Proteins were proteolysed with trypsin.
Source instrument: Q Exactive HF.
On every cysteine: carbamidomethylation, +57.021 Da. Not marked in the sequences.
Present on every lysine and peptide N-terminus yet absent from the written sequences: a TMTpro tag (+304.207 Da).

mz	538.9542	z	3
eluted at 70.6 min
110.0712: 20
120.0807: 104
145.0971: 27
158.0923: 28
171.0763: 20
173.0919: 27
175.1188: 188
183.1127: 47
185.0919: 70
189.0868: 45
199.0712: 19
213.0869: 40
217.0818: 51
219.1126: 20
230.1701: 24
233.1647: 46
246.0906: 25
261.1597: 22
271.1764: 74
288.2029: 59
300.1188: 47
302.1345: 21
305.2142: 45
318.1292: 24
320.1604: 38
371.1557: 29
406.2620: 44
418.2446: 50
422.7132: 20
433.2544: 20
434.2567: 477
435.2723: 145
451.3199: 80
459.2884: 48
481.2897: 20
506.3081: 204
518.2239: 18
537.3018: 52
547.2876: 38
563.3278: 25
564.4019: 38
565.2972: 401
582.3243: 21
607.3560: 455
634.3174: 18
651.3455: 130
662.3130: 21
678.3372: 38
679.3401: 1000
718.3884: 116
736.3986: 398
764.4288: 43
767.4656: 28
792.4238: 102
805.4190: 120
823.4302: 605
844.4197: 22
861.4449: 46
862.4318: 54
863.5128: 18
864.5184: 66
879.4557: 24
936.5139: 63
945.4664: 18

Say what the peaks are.
175.1188 (y1 +R), 288.2029 (y2 +I), 435.2723 (y3 +F), 506.3081 (y4 +A), 607.3560 (y5 +T), 736.3986 (y6 +E), 823.4302 (y7 +S), 936.5139 (y8 +L), 434.2567 (b1 +E), 565.2972 (b2 +M), 679.3401 (b3 +N), 792.4238 (b4 +L), 879.4557 (b5 +S), 158.0923 (y1-NH3), 271.1764 (y2-NH3), 418.2446 (y3-NH3), 718.3884 (y6-H2O), 805.4190 (y7-H2O), 547.2876 (b2-H2O), 662.3130 (b3-NH3), 861.4449 (b5-H2O), 862.4318 (b5-NH3), 406.2620 (a1), 537.3018 (a2), 651.3455 (a3), 764.4288 (a4), 145.0971 (int TA-CO), 173.0919 (int TA), 189.0868 (int SE-CO), 199.0712 (int SE-H2O), 217.0818 (int SE), 219.1126 (int AF), 233.1647 (int FI-CO), 246.0906 (int MN), 261.1597 (int FI), 300.1188 (int SET-H2O), 302.1345 (int ETA), 318.1292 (int SET), 320.1604 (int TAF), 120.0807 (imm. F), 305.2142 (cleaved tag)

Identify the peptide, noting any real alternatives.
EMNLSETAFIR (prob. 99%)

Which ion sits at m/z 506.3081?
Peak at m/z 506.3081, assigned y4: the last 4 residues (AFIR), charge 1+.

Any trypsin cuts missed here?
Missed sites: 0.

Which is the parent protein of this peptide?
Phenazine biosynthesis-like domain-containing protein (Pbld, Q68G31), residues 41 to 51 (shared; other genes: 1).